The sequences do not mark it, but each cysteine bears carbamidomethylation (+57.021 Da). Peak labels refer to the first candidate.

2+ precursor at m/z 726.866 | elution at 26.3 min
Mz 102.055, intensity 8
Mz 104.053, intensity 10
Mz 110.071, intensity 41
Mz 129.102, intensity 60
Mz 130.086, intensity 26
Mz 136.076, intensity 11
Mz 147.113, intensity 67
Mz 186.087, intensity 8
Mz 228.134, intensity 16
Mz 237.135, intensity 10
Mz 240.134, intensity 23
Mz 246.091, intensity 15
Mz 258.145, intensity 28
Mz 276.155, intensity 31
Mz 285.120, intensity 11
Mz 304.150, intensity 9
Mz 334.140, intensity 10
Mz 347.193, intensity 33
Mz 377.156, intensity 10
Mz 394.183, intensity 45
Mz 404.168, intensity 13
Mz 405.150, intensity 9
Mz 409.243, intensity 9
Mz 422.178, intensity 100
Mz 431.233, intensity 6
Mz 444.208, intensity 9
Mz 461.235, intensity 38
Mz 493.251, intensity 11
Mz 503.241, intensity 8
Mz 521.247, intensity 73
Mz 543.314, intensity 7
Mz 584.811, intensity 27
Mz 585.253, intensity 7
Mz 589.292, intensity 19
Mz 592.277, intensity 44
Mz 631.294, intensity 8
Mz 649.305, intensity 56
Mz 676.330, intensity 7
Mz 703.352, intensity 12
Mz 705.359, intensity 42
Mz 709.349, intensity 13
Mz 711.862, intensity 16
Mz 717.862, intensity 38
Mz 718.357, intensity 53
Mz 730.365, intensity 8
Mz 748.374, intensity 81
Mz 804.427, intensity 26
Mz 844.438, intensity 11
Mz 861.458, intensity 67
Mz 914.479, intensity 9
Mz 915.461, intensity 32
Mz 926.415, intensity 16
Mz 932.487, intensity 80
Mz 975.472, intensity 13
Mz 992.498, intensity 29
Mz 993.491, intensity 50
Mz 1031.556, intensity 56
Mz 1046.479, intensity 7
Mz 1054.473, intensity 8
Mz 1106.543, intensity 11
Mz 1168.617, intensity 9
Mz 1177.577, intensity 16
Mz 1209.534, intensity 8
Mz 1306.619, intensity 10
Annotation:
m/z 147.113: y1
m/z 276.155: y2
m/z 347.193: y3
m/z 461.235: y4
m/z 592.277: y5
m/z 705.359: y6
m/z 804.427: y7
m/z 932.487: y8
m/z 1031.556: y9
m/z 1168.617: y10
m/z 584.811: y10^2
m/z 285.120: b3
m/z 422.178: b4
m/z 521.247: b5
m/z 649.305: b6
m/z 748.374: b7
m/z 861.458: b8
m/z 431.233: b8^2
m/z 992.498: b9
m/z 1106.543: b10
m/z 1177.577: b11
m/z 589.292: b11^2
m/z 1306.619: b12
m/z 129.102: y1-H2O
m/z 130.086: y1-NH3
m/z 258.145: y2-H2O
m/z 444.208: y4-NH3
m/z 914.479: y8-H2O
m/z 915.461: y8-NH3
m/z 404.168: b4-H2O
m/z 405.150: b4-NH3
m/z 503.241: b5-H2O
m/z 631.294: b6-H2O
m/z 730.365: b7-H2O
m/z 844.438: b8-NH3
m/z 975.472: b9-NH3
m/z 394.183: a4
m/z 493.251: a5
m/z 717.862: precursor-H2O^2
m/z 718.357: precursor-NH3^2
m/z 186.087: internal NA
m/z 228.134: internal VQ
m/z 237.135: internal HV
m/z 246.091: internal MN
m/z 102.055: imm(E)
m/z 104.053: imm(M)
m/z 110.071: imm(H)
Suggested sequence: [Delta:H(2)C(2)]-SGNHVQVIMNAEK
Match probability: 85%
PTMs: an acetaldehyde adduct on the N-terminus
Calculated monoisotopic mass: 1451.7191 Da
Intensity explained: 87%
Backbone bonds with an ion: 10 of 12
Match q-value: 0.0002
Observed mass: 1451.717 Da

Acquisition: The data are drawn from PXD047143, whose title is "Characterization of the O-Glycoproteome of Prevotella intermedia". The sample was taken from Prevotella intermedia ATCC 25611 = DSM 20706. Conditions of this sample: strain: ATCC 25611. Digestion was done with trypsin. The instrument used was Orbitrap Fusion Lumos.